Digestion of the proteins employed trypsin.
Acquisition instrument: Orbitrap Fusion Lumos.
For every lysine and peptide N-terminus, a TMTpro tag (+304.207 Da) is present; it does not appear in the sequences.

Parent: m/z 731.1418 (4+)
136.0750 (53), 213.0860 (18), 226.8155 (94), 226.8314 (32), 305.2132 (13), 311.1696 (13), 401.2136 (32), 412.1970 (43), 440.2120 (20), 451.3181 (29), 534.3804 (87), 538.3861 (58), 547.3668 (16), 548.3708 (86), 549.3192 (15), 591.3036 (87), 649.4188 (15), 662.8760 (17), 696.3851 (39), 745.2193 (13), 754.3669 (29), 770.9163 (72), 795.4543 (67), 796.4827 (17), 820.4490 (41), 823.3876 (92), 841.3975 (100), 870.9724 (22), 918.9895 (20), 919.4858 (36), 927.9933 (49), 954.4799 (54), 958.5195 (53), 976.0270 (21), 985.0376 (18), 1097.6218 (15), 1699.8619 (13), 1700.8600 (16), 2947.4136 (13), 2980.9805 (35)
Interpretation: GNDYSILNTVSENLTYKPER [0.99]
Mods: only the fixed ones; Formula: C116[13C]14H207N29[15N]4O42; Calculated mass: 2920.5427 Da; Intensity explained: 49%; Bond coverage: 11 of 19; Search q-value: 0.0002; Measured neutral mass: 2920.538 Da
Peaks accounted for: imm. Y (136.0750), whole tag (305.2132), y_3 (401.2136), y_6 2+ (549.3192), b_3 (591.3036), y_8 2+ (662.8760), b_4 (754.3669), y_10 2+ (770.9163), y_11 2+ (820.4490), b_5-H2O (823.3876), b_5 (841.3975), y_12 2+ (870.9724), y_13-H2O 2+ (918.9895), y_13-NH3 2+ (919.4858), y_13 2+ (927.9933), b_6 (954.4799), y_14-NH3 2+ (976.0270), y_6 (1097.6218)
Probable second peptide in the scan: DIYVYPNVQFTPK, 3+, precursor 731.41. Ions: y_1 (451.3181), y_2 (548.3708), y_3 (649.4188), b_3 (696.3851), b_4 (795.4543), y_4 (796.4827), b_5 (958.5195)